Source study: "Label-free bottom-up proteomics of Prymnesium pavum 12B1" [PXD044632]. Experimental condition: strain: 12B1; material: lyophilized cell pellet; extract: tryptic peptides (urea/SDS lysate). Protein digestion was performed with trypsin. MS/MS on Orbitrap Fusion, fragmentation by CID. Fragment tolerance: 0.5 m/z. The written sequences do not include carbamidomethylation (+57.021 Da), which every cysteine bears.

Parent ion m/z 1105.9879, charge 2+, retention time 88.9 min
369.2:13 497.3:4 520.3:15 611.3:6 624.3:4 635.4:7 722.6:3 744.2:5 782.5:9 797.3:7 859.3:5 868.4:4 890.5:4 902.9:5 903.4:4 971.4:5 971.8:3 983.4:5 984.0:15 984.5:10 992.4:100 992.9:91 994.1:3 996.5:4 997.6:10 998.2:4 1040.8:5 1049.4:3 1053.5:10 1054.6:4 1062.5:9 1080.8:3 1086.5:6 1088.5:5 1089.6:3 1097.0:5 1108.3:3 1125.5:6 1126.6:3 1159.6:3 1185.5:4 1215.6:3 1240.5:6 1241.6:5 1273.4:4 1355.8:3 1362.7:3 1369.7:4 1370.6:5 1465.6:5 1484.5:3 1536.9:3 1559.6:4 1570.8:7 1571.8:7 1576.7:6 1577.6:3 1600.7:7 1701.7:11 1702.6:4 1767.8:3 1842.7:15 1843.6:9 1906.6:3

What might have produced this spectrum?
INPGQMSNEDQTNFDTLMR (firm)

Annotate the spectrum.
520.3	y_4
635.4	y_5
782.5	y_6
997.6	y_8
1125.5	y_9
1240.5	y_10
1369.7	y_11
1570.8	y_13
1701.7	y_14
992.4	y_17++
1049.4	y_18++
971.4	b_9
1086.5	b_10
1576.7	b_14
1465.6	y_12-H2O
624.3	b_6-NH3
1559.6	b_14-NH3
1097.0	p-H2O++
1126.6	y_9 isotope
1241.6	y_10 isotope
1571.8	y_13 isotope
1577.6	b_14 isotope
1702.6	y_14 isotope

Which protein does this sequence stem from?
DUF6815 domain-containing protein (AB1Y20_023403, A0AB34JDR4), residues 571 to 589.

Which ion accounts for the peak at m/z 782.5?
m/z 782.5 is due to y_6, that is, the last 6 residues (FDTLMR), charge 1+.